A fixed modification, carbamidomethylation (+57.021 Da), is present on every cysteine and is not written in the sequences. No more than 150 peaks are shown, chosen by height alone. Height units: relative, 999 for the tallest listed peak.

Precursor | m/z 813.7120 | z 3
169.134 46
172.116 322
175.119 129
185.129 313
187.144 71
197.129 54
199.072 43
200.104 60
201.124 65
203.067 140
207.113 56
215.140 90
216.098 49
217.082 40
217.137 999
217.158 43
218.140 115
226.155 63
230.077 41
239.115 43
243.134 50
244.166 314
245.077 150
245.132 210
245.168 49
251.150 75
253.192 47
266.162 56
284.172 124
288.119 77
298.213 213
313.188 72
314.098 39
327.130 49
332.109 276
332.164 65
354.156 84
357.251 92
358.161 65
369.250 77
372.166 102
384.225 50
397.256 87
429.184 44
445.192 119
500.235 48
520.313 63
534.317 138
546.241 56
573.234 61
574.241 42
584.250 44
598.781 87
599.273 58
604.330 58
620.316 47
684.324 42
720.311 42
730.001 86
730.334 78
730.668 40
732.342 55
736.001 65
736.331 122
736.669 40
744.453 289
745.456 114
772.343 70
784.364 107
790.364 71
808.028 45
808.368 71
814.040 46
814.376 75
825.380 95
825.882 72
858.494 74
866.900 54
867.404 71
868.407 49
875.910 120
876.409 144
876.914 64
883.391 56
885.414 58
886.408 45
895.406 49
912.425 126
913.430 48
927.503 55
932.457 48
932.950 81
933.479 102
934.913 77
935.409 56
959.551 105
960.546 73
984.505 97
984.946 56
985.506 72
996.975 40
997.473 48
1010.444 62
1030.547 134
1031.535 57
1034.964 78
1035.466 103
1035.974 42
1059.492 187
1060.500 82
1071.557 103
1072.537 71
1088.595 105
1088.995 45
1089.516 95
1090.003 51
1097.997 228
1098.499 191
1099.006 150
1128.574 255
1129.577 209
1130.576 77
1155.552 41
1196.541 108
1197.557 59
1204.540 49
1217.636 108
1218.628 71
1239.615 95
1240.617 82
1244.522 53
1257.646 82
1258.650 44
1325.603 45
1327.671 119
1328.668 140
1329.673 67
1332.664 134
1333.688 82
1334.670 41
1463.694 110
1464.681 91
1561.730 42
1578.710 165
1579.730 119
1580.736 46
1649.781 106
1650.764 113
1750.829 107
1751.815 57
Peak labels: y2 +HK 284.17, y3 +L 397.26, y4 +H 534.32, y6 +PL 744.45, y7 +N 858.49, y8 +T 959.55, y9 +E 1088.60, y10 +E 1217.64, y11 +D 1332.66, y12 +M 1463.69, y12²⁺ 732.34, y13 +D 1578.71, y14 +A 1649.78, y14²⁺ 825.38, y15 +T 1750.83, y15²⁺ 875.91, y16²⁺ +L 932.46, y19²⁺ +SDE 1098.00, b2 +ML 245.13, b3 +S 332.16, b7 790.36, y2-H2O 266.16, y9-NH3 1071.56, y15-H2O²⁺ 866.90, y15-NH3²⁺ 867.40, y19-H2O²⁺ 1089.00, b4-H2O 429.18, b7-H2O 772.34, a2 217.14, parent-NH3³⁺ 808.03, internal-TAD 288.12, internal-SDE-H2O 314.10, internal-SDE 332.11, internal-DEL 358.16, internal-LSDE 445.19, a2 iso1 218.14, y6 iso1 745.46, parent-NH3³⁺ iso1 808.37, y14²⁺ iso1 825.88, y15²⁺ iso1 876.41, y15²⁺ iso2 876.91, y8 iso1 960.55, y19²⁺ iso1 1098.50, y19²⁺ iso2 1099.01
Peptide call: MLSDELTADMDEETNPLHLHK [near certain]
Formula: C102H163N27O38S2 | Theoretical neutral mass: 2438.1094 Da | Share of listed intensity explained: 39% | Cleavages seen: 16 of 20 | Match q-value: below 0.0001 | Precursor neutral mass: 2438.114 Da | Residues whose order the peaks leave open: M1-L2, D4-E5, P16-L17, H20-K21
Another precursor seems to contribute: ALIAQGSGPYFYLPK/2 at m/z 812.94, with b2 185.13, y2 244.17, b3 298.21, y3 357.25, b4 369.25, y4 520.31, y7 927.50, y10 1128.57, y12 1327.67

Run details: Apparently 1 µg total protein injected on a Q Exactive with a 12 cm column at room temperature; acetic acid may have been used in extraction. Peptides were generated by digestion with trypsin. The technique used to fragment the peptides was HCD.